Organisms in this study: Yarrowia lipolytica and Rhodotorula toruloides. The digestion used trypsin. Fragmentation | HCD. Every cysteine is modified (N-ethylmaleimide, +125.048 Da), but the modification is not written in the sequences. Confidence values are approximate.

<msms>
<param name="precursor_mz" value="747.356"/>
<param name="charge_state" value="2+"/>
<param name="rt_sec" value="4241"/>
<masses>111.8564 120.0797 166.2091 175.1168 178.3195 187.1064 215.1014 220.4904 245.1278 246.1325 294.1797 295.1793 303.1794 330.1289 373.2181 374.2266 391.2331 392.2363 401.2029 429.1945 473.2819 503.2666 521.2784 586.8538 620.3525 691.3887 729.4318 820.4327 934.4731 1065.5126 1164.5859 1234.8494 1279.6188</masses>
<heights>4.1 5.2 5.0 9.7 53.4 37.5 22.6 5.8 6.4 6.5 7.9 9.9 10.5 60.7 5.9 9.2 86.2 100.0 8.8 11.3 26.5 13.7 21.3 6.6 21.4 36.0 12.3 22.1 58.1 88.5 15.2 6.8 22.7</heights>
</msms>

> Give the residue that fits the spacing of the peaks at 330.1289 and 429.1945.
Gap 99.0656: valine (V), residue mass 99.0684.

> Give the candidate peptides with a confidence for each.
* DVDVMNEAFGLQR: 0.99

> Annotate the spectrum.
immonium F at 120.0797 | y1 at 175.1168 | a2 at 187.1064 | b2 at 215.1014 | y2 at 303.1794 | b3 at 330.1289 | a4 at 401.2029 | b4 at 429.1945 | y4 at 473.2819 | y5 at 620.3525 | y6 at 691.3887 | y7 at 820.4327 | y8 at 934.4731 | y9 at 1065.5126 | y10 at 1164.5859 | y11 at 1279.6188